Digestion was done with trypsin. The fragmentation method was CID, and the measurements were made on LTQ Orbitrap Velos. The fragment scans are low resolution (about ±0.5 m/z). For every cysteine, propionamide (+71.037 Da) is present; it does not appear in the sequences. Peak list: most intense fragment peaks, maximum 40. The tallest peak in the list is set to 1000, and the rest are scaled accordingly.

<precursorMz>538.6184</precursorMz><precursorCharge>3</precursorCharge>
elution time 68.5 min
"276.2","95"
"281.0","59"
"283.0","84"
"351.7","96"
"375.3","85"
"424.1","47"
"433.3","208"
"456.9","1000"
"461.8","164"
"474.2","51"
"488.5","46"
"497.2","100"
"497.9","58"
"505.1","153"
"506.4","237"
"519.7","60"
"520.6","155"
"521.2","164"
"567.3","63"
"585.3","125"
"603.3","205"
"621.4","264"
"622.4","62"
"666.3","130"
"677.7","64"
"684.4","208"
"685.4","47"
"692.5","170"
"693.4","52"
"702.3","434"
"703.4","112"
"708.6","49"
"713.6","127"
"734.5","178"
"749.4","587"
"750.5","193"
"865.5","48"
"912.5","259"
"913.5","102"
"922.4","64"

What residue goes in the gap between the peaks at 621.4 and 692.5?
The difference is 71.1, which corresponds to alanine (A), residue mass 71.0.

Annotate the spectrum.
y4 at 474.2, y5 at 621.4, y6 at 692.5, y7 at 749.4, y7++ at 375.3, y8 at 912.5, y8++ at 456.9, y9++ at 506.4, y13++ at 713.6, b6 at 603.3, b7 at 702.3, b7++ at 351.7, b8 at 865.5, b8++ at 433.3, b9 at 922.4, b9++ at 461.8, b14++ at 734.5, b6-H2O at 585.3, b7-H2O at 684.4, b10-H2O++ at 488.5, b10++ or y9-H2O++ at 497.2, y5 13C at 622.4, b7-H2O 13C at 685.4, y6 13C at 693.4, b7 13C at 703.4, y7 13C at 750.5, y8 13C at 913.5

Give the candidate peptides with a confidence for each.
STAETIVYGAFDVIK
Certainty: 99%
Not ruled out: -